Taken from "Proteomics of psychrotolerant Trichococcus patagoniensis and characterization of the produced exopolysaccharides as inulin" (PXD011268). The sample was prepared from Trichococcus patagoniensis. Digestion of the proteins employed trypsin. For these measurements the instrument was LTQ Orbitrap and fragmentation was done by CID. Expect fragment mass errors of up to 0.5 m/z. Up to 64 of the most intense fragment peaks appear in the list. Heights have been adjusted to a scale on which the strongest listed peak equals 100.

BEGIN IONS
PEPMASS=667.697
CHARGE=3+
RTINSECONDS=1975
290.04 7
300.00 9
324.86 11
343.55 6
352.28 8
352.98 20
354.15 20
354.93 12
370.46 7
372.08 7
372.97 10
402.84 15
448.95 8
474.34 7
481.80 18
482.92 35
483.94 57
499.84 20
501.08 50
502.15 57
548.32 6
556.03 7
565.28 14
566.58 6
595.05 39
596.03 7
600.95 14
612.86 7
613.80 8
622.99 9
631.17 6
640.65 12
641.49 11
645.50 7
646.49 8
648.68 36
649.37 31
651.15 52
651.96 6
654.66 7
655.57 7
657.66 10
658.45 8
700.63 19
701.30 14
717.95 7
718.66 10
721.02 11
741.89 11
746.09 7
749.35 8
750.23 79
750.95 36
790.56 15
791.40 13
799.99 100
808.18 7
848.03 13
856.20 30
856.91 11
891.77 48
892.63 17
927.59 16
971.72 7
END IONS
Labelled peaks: 290.04 b3; 402.84 b4; 502.15 b5; 565.28 y11^2; 595.05 y18^3; 600.95 b6; 622.99 y12^2; 651.15 y13^2; 700.63 y14^2; 718.66 b14^2; 750.23 y15^2; 799.99 y16^2; 856.20 y17^2; 891.77 y18^2; 927.59 y19^2 or b19^2
ID: FAALVVVGDRNGHVGFGTGK
ID confidence: secure
Chemical formula: C90H141N27O25; Monoisotopic mass: 2000.0592 Da; Matched intensity: 43%; Cleavages seen: 9 of 19; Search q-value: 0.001; Protein: Small ribosomal subunit protein uS5 (rpsE, A0A2T5IP79); Precursor neutral mass: 2000.069 Da; Order not shown by the fragments: F1-A2, R10-V14, G15-K20